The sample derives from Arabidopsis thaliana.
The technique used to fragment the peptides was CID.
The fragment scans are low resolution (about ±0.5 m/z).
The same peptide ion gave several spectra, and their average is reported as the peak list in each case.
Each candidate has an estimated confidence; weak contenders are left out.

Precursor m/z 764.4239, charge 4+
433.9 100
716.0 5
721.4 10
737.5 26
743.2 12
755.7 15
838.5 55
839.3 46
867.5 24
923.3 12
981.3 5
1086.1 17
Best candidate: [+304.2054]-GK[+304.2054]PVVLYFYPADETPGC[+57.0215]TK[+304.2054]
Est. probability: 0.60
Competing matches: another sequence or form, 0.40
Fragment matches: 433.9 y5++ | 838.5 b9++ | 1086.1 b14-H2O++